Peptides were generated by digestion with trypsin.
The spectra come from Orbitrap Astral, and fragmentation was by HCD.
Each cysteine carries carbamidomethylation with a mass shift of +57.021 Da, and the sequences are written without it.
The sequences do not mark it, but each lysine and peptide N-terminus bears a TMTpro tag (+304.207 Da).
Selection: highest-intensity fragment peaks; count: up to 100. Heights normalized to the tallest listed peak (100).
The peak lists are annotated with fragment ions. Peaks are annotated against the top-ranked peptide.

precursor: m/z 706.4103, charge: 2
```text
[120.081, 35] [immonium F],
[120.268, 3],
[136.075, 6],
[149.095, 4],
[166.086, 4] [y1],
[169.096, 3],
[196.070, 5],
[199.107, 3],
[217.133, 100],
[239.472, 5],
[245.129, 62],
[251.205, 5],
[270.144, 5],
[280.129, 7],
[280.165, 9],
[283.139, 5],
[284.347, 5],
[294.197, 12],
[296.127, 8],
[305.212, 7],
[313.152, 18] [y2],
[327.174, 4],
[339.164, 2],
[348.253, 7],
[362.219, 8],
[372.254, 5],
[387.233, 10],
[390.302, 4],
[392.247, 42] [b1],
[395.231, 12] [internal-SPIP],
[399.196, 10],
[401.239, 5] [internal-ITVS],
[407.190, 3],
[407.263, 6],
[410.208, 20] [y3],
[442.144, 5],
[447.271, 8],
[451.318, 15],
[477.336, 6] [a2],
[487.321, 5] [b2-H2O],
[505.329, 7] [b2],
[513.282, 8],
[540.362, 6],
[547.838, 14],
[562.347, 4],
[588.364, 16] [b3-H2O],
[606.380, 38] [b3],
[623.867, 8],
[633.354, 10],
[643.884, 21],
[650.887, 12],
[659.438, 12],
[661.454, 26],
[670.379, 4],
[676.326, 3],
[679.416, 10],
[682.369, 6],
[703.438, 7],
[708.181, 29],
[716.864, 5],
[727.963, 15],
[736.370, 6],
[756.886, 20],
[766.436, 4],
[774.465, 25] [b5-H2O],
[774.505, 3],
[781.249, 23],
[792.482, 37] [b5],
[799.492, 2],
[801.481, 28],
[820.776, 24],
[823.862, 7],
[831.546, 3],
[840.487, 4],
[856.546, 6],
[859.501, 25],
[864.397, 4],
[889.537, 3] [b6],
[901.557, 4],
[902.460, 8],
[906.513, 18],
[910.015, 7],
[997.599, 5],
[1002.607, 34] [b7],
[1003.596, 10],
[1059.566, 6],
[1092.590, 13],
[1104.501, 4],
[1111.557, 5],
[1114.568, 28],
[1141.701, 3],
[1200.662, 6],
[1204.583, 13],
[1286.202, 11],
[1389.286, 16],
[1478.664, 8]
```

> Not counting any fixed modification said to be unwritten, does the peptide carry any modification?
None.

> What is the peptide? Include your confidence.
SITVSPIPFF
Match probability: 0.99
Other candidates: n/a

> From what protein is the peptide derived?
Auxilin (DNAJC6, O75061), residues 235 to 244.

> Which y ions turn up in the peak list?
y1, y2 and y3.

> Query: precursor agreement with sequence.
-1.6 ppm, based on a calculated m/z of 706.4114.